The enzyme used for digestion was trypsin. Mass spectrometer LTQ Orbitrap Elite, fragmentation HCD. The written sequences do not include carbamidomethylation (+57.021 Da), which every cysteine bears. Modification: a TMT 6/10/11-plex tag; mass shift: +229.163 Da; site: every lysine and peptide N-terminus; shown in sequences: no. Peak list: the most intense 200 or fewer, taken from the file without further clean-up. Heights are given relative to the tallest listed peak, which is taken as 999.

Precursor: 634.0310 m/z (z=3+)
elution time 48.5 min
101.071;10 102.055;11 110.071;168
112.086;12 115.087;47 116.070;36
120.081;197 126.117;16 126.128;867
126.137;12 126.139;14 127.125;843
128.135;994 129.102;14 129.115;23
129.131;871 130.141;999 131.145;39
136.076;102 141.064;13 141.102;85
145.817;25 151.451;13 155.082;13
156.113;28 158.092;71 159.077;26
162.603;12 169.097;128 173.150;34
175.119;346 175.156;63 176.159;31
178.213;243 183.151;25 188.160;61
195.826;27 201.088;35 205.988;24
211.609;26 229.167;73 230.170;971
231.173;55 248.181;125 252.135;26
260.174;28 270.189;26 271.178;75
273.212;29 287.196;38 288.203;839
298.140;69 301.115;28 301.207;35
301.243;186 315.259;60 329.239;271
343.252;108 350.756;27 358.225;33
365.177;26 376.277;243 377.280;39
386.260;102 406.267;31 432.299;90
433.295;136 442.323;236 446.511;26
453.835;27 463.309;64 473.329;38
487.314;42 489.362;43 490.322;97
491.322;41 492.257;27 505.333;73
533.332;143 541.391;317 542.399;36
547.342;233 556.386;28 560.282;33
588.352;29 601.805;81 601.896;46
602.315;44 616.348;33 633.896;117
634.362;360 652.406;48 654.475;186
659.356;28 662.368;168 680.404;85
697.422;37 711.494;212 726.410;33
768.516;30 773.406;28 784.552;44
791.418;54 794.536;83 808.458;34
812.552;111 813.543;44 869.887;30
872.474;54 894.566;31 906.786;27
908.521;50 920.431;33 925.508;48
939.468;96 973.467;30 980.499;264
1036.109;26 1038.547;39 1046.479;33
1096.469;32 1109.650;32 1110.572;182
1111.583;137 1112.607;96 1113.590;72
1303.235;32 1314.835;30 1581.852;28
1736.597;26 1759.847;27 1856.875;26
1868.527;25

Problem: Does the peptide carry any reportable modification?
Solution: No.

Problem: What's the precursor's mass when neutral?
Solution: Multiplying (m/z − 1.00728) by 3 gives a neutral mass of 1899.071 Da.

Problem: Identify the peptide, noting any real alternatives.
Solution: VIVLGTPAEEDGGGK
Confidence in the match: 0.99

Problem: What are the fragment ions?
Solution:
tag reporter	130.141
tag reporter	128.135
cleaved tag	230.170
tag reporter	129.131
tag reporter	126.128
tag reporter	127.125
b3	541.391
b1	329.239
y1	376.277
b2	442.323
y4	547.342
b5	711.494
b4	654.475
a1	301.243
y5	662.368
y2	433.295
b6	812.552
y3	490.322
b6-H2O	794.536
internal PAE	298.140
cleaved tag iso1	231.173
y6	791.418
a6	784.552
y3 iso1	491.322
tag reporter	131.145
y1 iso1	377.280
b3 iso1	542.399
y8-H2O	973.467
y6-H2O	773.406
tag reporter	126.117
tag reporter	126.137
imm(E)	102.055

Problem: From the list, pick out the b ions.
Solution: b1, b2, b3, b4, b5 and b6.